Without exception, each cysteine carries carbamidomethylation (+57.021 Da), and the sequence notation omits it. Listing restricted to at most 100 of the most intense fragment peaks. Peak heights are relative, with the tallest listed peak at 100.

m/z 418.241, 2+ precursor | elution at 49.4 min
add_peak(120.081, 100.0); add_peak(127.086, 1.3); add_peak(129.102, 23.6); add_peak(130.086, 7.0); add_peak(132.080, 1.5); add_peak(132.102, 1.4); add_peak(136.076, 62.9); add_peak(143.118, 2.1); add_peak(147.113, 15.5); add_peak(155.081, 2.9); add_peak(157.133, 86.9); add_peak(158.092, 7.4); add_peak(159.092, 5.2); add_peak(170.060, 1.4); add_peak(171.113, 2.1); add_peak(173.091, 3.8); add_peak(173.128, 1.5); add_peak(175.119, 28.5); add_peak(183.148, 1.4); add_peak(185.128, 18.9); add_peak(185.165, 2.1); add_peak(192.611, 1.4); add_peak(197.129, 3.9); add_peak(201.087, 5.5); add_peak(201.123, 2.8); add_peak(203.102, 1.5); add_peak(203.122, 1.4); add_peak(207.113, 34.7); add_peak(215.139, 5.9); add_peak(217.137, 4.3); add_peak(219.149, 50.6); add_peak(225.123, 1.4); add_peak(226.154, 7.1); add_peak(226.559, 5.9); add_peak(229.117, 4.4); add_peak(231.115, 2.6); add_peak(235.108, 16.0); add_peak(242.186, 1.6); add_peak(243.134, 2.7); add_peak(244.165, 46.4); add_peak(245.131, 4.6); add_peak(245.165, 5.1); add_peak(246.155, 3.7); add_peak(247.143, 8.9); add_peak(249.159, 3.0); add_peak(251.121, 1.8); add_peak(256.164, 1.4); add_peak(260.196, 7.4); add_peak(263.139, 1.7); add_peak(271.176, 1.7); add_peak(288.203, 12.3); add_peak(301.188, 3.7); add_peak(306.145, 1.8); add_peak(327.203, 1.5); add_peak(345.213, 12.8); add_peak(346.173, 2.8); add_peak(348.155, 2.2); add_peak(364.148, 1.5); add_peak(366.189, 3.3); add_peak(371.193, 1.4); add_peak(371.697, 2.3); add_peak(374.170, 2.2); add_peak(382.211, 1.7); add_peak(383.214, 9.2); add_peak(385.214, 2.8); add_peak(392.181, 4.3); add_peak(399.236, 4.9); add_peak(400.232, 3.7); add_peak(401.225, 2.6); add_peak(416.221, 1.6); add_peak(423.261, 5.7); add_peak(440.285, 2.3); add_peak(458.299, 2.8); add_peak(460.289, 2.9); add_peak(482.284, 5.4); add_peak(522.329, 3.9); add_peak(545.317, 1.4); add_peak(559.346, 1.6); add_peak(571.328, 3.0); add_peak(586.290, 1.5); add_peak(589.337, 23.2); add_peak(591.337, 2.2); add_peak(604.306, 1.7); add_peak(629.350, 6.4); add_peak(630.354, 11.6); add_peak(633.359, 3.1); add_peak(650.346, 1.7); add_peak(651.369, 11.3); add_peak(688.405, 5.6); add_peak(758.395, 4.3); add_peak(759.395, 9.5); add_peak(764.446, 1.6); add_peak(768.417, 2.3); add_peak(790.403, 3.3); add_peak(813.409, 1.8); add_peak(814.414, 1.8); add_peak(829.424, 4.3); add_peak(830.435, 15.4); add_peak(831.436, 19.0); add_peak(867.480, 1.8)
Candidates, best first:
1. FVMITPK, 0.99
Mods: none
Elemental formula: C40H66N8O9S
Cleavages seen: 6 of 6
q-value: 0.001
Protein: Uncharacterized protein (Ferpe_0003, H9U9H3)
Position in protein: 261-267
Taxon: Fervidobacterium pennivorans
Termini: one end was not made by the enzyme
Residues whose order the peaks leave open: none
Assigned peaks:
y1 147.113
y2 244.165
y3 345.213
y4 458.299
y5 589.337
y6 688.405
b2 247.143
y1-H2O 129.102
y1-NH3 130.086
y2-H2O 226.154
y3-H2O 327.203
y4-H2O 440.285
y5-H2O 571.328
a2 219.149
Imm-F 120.081

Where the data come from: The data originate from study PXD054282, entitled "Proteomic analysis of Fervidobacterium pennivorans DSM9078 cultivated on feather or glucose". Organism: Fervidobacterium pennivorans DSM 9078. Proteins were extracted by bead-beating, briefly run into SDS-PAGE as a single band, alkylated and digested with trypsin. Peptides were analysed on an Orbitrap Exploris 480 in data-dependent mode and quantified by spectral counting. Experimental condition: strain: DSM 9078; genome: CP003260. Protease used: trypsin. MS used: Orbitrap Exploris 480.